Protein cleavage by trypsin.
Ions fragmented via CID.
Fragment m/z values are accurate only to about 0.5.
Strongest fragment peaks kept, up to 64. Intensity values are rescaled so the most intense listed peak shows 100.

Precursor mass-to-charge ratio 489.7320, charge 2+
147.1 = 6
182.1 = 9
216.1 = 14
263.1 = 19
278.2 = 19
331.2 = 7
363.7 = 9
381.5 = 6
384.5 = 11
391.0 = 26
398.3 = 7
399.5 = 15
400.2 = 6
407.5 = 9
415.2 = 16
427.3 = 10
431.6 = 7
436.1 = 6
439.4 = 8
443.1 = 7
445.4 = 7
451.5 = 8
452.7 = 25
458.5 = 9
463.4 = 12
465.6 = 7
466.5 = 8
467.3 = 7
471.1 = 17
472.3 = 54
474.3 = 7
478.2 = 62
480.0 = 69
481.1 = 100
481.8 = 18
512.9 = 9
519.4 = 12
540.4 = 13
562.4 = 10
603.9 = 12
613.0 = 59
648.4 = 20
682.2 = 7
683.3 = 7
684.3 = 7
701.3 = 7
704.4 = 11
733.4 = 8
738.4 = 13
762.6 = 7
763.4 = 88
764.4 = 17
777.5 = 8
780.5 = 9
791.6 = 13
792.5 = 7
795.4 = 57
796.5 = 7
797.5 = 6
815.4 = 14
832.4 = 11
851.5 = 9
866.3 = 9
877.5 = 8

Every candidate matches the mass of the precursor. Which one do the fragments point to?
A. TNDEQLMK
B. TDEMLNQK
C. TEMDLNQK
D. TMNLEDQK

TNDEQLMK (A). b and y ion matches: 12 for A, 7 for B, 5 for C and 6 for D.

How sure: very high
What each peak is:
481.1 parent-H2O++
763.4 y6
648.4 y5
278.2 y2
764.4 y6 13C
216.1 b2
815.4 b7-NH3
519.4 y4
832.4 b7
877.5 y7
439.4 y7++
443.1 b4-NH3
684.3 b6-NH3
331.2 b3
701.3 b6
147.1 y1